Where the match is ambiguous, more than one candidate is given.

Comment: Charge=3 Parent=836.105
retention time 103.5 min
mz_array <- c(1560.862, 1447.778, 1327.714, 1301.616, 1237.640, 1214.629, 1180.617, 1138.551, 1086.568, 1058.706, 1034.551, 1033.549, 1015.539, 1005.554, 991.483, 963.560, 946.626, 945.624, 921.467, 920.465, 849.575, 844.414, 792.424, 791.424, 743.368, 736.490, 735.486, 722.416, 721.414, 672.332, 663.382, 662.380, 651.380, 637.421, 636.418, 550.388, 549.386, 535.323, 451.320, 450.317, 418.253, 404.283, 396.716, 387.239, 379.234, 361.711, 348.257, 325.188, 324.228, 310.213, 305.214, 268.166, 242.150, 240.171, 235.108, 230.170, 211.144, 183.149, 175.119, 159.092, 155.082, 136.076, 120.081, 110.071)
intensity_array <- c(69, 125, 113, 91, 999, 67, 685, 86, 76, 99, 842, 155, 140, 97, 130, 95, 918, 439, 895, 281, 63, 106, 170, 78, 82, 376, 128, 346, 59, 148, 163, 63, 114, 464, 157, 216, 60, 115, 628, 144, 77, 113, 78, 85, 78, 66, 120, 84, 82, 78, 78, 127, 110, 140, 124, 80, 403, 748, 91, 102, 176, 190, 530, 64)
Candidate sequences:
- [TMTpro]-AGFAALQLEYFFTAGPDEVR (confidence 0.99)
Theoretical neutral mass: 2505.2865 Da | Protein: Obg-like ATPase 1 (Ola1, A0JPJ7) | Residues: 298-317 | Neutral mass: 2505.293 Da | Order not shown by the fragments: A1-A4, L6-Q7, L8-E9, G15-V19
Interpreted peaks: 120.081 -> immonium F, 136.076 -> immonium Y, 175.119 -> y1, 305.214 -> whole tag, 348.257 -> a1, 651.380 -> b4, 672.332 -> y6, 722.416 -> b5, 743.368 -> y7, 844.414 -> y8, 963.560 -> b7, 991.483 -> y9, 1138.551 -> y10, 1301.616 -> y11

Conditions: The sample was obtained from Rattus norvegicus. The sample: material: hippocampus; time: young adult (8 weeks old at start); tmt mix: ethanol gavage and water gavage rats; fraction: 15. Cleaved with trypsin. Spectra from Q Exactive HF.